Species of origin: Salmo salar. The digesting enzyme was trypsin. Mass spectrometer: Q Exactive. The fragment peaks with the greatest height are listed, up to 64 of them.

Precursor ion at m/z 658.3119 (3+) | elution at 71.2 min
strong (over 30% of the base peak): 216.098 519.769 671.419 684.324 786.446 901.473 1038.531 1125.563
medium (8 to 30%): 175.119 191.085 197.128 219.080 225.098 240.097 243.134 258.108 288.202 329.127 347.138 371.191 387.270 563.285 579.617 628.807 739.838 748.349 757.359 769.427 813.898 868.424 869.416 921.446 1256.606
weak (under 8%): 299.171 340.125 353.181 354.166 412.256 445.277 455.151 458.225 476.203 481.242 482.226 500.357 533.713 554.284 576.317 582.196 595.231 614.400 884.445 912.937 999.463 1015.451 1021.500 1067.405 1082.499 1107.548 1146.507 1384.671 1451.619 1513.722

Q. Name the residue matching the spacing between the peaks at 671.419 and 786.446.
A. A difference of 115.027 is observed; it matches asparagine (N) with deamidation, residue mass 115.027.

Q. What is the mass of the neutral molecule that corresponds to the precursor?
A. From (m/z − 1.00728) × 3 we get 1971.914 Da.

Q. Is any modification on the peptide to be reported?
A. Yes, it bears deamidation on N11.

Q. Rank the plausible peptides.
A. MSQLEQMSHDN[Deamidated]GNLVLR
Posterior probability: 0.99
Close rivals: none

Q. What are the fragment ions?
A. y1 = 175.119 | y2 = 288.202 | y3 = 387.270 | y4 = 500.357 | y5 = 614.400 | y6 = 671.419 | y7 = 786.446 | y8 = 901.473 | y9 = 1038.531 | y9^2 = 519.769 | y10 = 1125.563 | y10^2 = 563.285 | y11 = 1256.606 | y11^2 = 628.807 | y12 = 1384.671 | y13^2 = 757.359 | y14^2 = 813.898 | y16^2 = 921.446 | b2 = 219.080 | b3 = 347.138 | y7-NH3 = 769.427 | y8-NH3 = 884.445 | y9-NH3 = 1021.500 | y10-H2O = 1107.548 | y10-H2O^2 = 554.284 | y12-NH3^2 = 684.324 | y13-H2O^2 = 748.349 | y15-NH3^2 = 869.416 | y16-NH3^2 = 912.937 | b3-H2O = 329.127 | a2 = 191.085 | SQ internal = 216.098 | SH internal = 225.098 | EQ-H2O internal = 240.097 | LE internal = 243.134 | EQ internal = 258.108 | SHD internal = 340.125 | QLE-H2O internal = 353.181 | QLE internal = 371.191 | SHDN[Deamidated] internal = 455.151 | SQLE internal = 458.225

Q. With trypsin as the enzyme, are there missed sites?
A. The peptide contains none.

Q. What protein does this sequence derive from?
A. Leucine-rich repeat-containing protein DDB_G0290503 isoform X1 (LOC106569441, A0ABM3CUI0), residues 149 to 165.

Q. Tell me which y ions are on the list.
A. y1, y2, y3, y4, y5, y6, y7, y8, y9, y10, y11, y12, y13, y14 and y16.